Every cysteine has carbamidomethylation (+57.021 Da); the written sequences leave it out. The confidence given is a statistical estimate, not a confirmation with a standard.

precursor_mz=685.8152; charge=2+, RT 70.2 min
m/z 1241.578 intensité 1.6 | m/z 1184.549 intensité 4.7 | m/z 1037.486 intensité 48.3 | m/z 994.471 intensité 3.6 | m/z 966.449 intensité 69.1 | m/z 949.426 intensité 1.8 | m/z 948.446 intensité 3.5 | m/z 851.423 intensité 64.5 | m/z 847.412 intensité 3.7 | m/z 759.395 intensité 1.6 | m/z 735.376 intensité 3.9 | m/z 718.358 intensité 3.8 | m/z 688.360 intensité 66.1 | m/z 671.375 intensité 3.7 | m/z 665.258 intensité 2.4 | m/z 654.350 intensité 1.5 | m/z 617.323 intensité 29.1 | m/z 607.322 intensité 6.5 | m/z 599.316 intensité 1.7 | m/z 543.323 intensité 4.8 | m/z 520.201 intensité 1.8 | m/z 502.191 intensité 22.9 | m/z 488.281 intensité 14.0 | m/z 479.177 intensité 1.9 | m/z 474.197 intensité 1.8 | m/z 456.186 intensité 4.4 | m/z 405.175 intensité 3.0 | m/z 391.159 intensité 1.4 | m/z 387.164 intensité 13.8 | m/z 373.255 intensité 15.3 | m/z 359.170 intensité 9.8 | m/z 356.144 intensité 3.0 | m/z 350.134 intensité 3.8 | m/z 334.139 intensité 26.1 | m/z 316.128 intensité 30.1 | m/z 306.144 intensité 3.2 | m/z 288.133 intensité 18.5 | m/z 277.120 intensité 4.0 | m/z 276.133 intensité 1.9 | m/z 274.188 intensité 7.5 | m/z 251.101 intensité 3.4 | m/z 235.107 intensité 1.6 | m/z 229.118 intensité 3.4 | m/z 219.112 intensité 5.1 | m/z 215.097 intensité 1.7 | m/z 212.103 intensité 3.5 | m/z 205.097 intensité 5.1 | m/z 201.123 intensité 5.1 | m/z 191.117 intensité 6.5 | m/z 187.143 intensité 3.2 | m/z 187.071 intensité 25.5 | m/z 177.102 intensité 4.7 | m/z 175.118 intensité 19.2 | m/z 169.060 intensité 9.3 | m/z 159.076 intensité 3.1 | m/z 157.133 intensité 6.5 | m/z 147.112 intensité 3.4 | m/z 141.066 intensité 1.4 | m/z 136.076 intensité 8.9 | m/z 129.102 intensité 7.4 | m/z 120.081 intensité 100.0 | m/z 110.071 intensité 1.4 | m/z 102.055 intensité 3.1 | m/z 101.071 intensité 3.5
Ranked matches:
* EGFADYAEDVVR	confident, 99%
Mods: none | Formula: C60H87N15O22 | Theoretical neutral mass: 1369.6150 Da | Precursor error: +0.6 ppm | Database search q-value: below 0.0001 | Protein: TOG domain-containing protein (100114314, A0A7M7G908) | Location: 690-701 | Organism: Nasonia vitripennis | Measured neutral mass: 1369.616 Da | Order not fixed by the main ion series: none
Peaks accounted for:
m/z 1241.578 intensité 1.6 y11 | m/z 1184.549 intensité 4.7 y10 | m/z 1037.486 intensité 48.3 y9 | m/z 994.471 intensité 3.6 ? | m/z 966.449 intensité 69.1 y8 | m/z 949.426 intensité 1.8 y8-NH3 | m/z 948.446 intensité 3.5 y8-H2O | m/z 851.423 intensité 64.5 y7 | m/z 847.412 intensité 3.7 ? | m/z 759.395 intensité 1.6 ? | m/z 735.376 intensité 3.9 ? | m/z 718.358 intensité 3.8 ? | m/z 688.360 intensité 66.1 y6 | m/z 671.375 intensité 3.7 ? | m/z 665.258 intensité 2.4 b6-H2O | m/z 654.350 intensité 1.5 ? | m/z 617.323 intensité 29.1 y5 | m/z 607.322 intensité 6.5 ? | m/z 599.316 intensité 1.7 y5-H2O | m/z 543.323 intensité 4.8 ? | m/z 520.201 intensité 1.8 b5 | m/z 502.191 intensité 22.9 b5-H2O | m/z 488.281 intensité 14.0 y4 | m/z 479.177 intensité 1.9 internal DYAE | m/z 474.197 intensité 1.8 ? | m/z 456.186 intensité 4.4 ? | m/z 405.175 intensité 3.0 b4 | m/z 391.159 intensité 1.4 internal GFAD | m/z 387.164 intensité 13.8 b4-H2O | m/z 373.255 intensité 15.3 y3 | m/z 359.170 intensité 9.8 ? | m/z 356.144 intensité 3.0 ? | m/z 350.134 intensité 3.8 internal ADY | m/z 334.139 intensité 26.1 b3 | m/z 316.128 intensité 30.1 b3-H2O | m/z 306.144 intensité 3.2 a3 | m/z 288.133 intensité 18.5 ? | m/z 277.120 intensité 4.0 ? | m/z 276.133 intensité 1.9 internal GFA | m/z 274.188 intensité 7.5 y2 | m/z 251.101 intensité 3.4 ? | m/z 235.107 intensité 1.6 internal YA | m/z 229.118 intensité 3.4 ? | m/z 219.112 intensité 5.1 internal FA | m/z 215.097 intensité 1.7 ? | m/z 212.103 intensité 3.5 ? | m/z 205.097 intensité 5.1 internal GF | m/z 201.123 intensité 5.1 ? | m/z 191.117 intensité 6.5 internal FA-CO | m/z 187.143 intensité 3.2 ? | m/z 187.071 intensité 25.5 b2 | m/z 177.102 intensité 4.7 internal GF-CO | m/z 175.118 intensité 19.2 y1 | m/z 169.060 intensité 9.3 b2-H2O | m/z 159.076 intensité 3.1 a2 | m/z 157.133 intensité 6.5 ? | m/z 147.112 intensité 3.4 ? | m/z 141.066 intensité 1.4 ? | m/z 136.076 intensité 8.9 imm Y | m/z 129.102 intensité 7.4 ? | m/z 120.081 intensité 100.0 imm F | m/z 110.071 intensité 1.4 ? | m/z 102.055 intensité 3.1 a1 | m/z 101.071 intensité 3.5 ?

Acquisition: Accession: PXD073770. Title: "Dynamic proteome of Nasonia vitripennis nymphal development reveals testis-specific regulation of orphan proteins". The sample derives from Nasonia vitripennis. Proteins were cut into peptides with trypsin. These spectra were measured on Q Exactive HF.